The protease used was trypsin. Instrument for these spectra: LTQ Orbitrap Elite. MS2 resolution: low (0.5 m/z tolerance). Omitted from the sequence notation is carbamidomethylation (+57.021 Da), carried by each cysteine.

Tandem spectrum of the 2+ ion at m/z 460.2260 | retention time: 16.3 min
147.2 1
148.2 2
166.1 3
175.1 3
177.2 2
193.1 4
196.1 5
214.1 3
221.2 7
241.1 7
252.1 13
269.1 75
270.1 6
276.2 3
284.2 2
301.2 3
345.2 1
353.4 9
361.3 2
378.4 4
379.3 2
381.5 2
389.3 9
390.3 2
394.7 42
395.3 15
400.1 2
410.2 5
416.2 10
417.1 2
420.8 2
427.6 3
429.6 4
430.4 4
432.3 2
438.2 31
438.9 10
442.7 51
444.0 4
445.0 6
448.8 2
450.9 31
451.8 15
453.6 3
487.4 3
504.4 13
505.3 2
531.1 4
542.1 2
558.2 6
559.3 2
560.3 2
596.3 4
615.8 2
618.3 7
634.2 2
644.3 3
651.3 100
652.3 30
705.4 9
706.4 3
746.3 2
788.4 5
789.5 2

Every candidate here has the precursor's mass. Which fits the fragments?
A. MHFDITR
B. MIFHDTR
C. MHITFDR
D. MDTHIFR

Answer A: MHFDITR.

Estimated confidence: confident, 99%
Fragment ions: 651.3 y(5), 269.1 b(2), 394.7 y(6)²⁺, 450.9 p-H2O²⁺, 652.3 y(5) M+1, 252.1 b(2)-NH3, 504.4 y(4), 416.2 b(3), 389.3 y(3), 241.1 a(2), 788.4 y(6), 531.1 b(4), 175.1 y(1), 644.3 b(5), 276.2 y(2), 505.3 y(4) M+1, 417.1 b(3) M+1, 390.3 y(3) M+1, 789.5 y(6) M+1